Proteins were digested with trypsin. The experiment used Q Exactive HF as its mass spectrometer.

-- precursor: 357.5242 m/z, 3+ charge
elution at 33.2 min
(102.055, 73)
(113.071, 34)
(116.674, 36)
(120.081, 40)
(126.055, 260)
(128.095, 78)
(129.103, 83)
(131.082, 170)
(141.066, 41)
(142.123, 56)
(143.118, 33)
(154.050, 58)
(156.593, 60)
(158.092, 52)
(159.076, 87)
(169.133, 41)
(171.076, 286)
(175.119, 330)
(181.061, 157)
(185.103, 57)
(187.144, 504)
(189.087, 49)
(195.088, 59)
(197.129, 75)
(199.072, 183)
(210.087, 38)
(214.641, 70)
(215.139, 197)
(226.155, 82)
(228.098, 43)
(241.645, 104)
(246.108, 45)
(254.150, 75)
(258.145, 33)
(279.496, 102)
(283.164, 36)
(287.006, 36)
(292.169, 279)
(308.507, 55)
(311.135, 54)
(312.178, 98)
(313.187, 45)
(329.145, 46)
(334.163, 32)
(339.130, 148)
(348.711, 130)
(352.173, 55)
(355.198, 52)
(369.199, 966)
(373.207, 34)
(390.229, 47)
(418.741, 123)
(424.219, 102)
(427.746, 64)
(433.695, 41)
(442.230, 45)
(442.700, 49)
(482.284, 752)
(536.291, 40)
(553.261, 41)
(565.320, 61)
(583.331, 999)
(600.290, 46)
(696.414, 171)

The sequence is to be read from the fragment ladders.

Converting the precursor at m/z 357.5242 (3+) to neutral mass gives 1069.551 Da.

The y series goes from the C-terminus, and its starting value is water plus a proton (19.018):
y1 175.119: +156.101 = R
y2 312.178: +137.059 = H
y3 369.199: +57.021 = G
y4 482.284: +113.085 = L/I
y5 583.331: +101.047 = T
y6 696.414: +113.083 = L/I
Gap between the last y ion and the whole peptide (MH+): 374.14 = a gap (residues unknown)

These singly charged ions give only part of the sequence: [374.14]LTLGHR. L = Leu or Ile.

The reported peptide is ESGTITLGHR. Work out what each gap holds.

ESGT weighs 374.144, for the gap of 374.14.
Calculated mass 1069.552 Da; observed 1069.551 Da.

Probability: 99%
Peak labels: a1 (102.055) | int. GT-CO (131.082) | int. GT-H2O (141.066) | y2(2+) (156.593) | y1-NH3 (158.092) | int. GT (159.076) | y1 (175.119) | y3(2+) (185.103) | int. TI-CO (187.144) | a2 (189.087) | int. GH (195.088) | int. TI-H2O (197.129) | b2-H2O (199.072) | int. TI (215.139) | y4(2+) (241.645) | a3 (246.108) | y5-H2O(2+) (283.164) | y5(2+) (292.169) | y2 (312.178) | y6(2+) (348.711) | y3-NH3 (352.173) | y3 (369.199) | int. GTIT (373.207) | y7-H2O(2+) (390.229) | y8-H2O(2+) (418.741) | y8(2+) (427.746) | y4 (482.284) | y5-H2O (565.320) | y5 (583.331) | y6 (696.414)